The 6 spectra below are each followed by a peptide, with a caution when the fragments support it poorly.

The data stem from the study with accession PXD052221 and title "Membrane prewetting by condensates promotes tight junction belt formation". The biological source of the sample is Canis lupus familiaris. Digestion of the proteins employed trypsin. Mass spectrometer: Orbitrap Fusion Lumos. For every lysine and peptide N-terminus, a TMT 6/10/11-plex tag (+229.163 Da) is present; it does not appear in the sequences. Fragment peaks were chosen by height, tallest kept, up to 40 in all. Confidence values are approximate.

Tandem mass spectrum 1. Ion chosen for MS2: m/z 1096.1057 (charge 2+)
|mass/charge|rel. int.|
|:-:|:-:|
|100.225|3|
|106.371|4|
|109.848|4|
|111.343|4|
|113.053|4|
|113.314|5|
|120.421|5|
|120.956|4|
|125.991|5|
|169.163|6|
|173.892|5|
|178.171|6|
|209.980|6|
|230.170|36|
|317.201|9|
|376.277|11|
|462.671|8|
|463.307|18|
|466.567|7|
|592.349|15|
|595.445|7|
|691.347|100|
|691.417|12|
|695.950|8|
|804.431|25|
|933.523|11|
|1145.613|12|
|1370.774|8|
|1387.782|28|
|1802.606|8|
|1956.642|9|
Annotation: 376.28 -> y1, 463.31 -> y2, 592.35 -> y3, 691.42 -> y4, 933.52 -> y6, 1387.78 -> y10, 317.20 -> b1, 691.35 -> b5, 804.43 -> b6, 1145.61 -> b9, 230.17 -> tag ion
Proposed peptide: SATSDIPLMLNQVESK (99%)
Mods: only the fixed ones

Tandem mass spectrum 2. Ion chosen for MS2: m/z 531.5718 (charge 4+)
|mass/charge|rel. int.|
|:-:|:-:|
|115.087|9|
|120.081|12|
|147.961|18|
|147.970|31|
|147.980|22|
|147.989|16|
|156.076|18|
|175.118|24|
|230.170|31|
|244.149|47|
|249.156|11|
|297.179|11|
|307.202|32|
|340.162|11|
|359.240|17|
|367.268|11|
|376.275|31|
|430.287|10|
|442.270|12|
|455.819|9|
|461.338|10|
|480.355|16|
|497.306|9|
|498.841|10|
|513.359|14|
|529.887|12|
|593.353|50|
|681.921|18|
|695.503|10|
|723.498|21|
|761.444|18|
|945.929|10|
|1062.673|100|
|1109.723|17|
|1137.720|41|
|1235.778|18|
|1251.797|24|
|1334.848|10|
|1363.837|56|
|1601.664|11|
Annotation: 175.12 -> y1, 359.24 -> y3, 593.35 -> y5, 297.18 -> y5^2+, 761.44 -> y7, 430.29 -> b2, 1137.72 -> b8, 681.92 -> b10^2+, 1109.72 -> a8, 230.17 -> tag ion
Proposed peptide: SIVIRPLEPQPAPHLAR (85%); alternatively something unlisted (15%)
Mods: only the fixed ones

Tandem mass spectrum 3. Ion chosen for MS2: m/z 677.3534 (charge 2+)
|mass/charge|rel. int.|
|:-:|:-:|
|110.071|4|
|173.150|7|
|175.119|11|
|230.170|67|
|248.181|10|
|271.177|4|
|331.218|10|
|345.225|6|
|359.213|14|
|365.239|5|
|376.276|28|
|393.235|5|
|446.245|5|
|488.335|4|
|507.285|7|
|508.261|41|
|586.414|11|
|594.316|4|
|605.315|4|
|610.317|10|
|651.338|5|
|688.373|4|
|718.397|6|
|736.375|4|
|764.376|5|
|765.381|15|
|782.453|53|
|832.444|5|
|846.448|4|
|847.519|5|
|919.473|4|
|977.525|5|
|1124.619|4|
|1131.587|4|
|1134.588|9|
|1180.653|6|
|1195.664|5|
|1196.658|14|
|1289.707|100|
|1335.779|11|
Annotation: 175.12 -> y1, 846.45 -> y7, 393.24 -> b1, 508.26 -> b2, 605.32 -> b3, 718.40 -> b4, 832.44 -> b5, 919.47 -> b6, 271.18 -> y2-17, 782.45 -> y7-64, 365.24 -> a1, 230.17 -> tag ion
Proposed peptide: YDPINSM(+15.99)LR (85%); alternatively something unlisted (15%)
Mods: oxidation on M7

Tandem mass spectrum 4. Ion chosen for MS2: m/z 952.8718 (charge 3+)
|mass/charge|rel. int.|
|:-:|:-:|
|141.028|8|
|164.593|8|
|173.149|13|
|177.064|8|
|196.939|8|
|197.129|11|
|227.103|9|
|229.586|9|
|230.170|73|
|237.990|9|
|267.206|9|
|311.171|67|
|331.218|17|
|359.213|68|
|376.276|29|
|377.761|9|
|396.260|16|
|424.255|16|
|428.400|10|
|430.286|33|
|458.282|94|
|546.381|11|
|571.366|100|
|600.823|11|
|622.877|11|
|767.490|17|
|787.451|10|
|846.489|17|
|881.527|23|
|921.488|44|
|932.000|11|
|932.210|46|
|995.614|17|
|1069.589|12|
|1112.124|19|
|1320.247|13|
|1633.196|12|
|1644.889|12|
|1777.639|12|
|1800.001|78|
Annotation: 376.28 -> y1, 546.38 -> y3, 932.00 -> y12^2+, 359.21 -> b1, 458.28 -> b2, 571.37 -> b3, 767.49 -> b5, 881.53 -> b6, 331.22 -> a1, 430.29 -> a2, 197.13 -> PV internal, 227.10 -> PE internal, 311.17 -> PVN internal, 424.26 -> IPVN internal, 230.17 -> tag ion
Proposed peptide: EVIPVNIPEAQEEM(+15.99)KEVAK (90%)
Mods: oxidation on M14

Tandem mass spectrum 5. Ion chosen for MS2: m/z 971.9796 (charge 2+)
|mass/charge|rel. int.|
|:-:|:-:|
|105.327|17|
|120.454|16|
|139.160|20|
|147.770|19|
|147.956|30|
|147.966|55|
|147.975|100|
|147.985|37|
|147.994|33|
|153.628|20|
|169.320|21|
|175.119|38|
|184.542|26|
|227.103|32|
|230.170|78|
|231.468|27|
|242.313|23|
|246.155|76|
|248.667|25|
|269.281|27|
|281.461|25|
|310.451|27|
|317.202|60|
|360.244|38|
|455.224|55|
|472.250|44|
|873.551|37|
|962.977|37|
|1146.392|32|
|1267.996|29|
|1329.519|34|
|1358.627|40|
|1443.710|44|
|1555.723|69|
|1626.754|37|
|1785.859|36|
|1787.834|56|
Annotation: 175.12 -> y1, 246.16 -> y2, 472.25 -> y4, 1555.72 -> y21, 1626.75 -> y22, 317.20 -> b1, 1358.63 -> b18, 455.22 -> y4-17, 360.24 -> a2, 962.98 -> p-18^2+, 230.17 -> tag ion
Proposed peptide: SAGGGGGGGGGGGGAGTGLPEAR (90%)
Mods: only the fixed ones

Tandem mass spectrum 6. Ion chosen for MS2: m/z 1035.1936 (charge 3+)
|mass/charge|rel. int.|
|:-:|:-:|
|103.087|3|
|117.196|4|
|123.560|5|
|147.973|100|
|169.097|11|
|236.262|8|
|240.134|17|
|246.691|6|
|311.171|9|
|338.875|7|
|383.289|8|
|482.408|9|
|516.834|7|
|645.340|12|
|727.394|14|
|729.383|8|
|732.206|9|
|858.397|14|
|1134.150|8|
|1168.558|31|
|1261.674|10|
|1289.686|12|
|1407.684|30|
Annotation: 858.40 -> y7, 1168.56 -> y11, 1407.68 -> y14, 727.39 -> b4, 645.34 -> b10^2+, 729.38 -> b12^2+, 240.13 -> APA internal, 311.17 -> APAA internal
Proposed peptide: RPEDEPPAPAPAPAAPAAPAAAPAEQEER (60%); alternatively something unlisted (40%)